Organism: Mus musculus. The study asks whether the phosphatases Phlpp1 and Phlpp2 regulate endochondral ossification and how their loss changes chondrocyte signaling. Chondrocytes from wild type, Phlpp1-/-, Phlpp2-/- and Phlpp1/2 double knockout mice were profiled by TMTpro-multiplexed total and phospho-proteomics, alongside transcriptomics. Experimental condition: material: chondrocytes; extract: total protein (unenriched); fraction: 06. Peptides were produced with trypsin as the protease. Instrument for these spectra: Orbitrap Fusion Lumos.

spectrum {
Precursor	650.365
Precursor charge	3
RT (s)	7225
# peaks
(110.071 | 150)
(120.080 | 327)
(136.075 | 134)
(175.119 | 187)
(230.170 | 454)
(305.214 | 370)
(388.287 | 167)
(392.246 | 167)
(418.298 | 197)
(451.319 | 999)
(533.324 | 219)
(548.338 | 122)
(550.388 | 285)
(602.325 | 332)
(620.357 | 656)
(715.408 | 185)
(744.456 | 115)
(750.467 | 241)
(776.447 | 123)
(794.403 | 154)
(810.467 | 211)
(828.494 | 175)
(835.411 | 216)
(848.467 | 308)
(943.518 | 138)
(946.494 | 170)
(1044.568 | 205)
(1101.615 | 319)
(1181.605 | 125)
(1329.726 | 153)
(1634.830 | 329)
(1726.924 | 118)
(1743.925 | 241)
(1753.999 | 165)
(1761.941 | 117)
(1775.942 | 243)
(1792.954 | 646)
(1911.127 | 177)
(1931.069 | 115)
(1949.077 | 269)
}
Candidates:
#1 [TMTpro]-SLDLDSIIAEVK[TMTpro] plus a calcium ion in place of two protons (+37.947 Da), site not determined, 0.40
#2 something unlisted, 0.60
Precursor neutral mass: 1948.073 Da
Peak labels:
- y1, 451.319
- y2, 550.388
- y7, 1101.615
- y9, 1329.726
- b1, 392.246
- b3, 620.357
- b5, 848.467
- parent, 1949.077
- intact tag, 305.214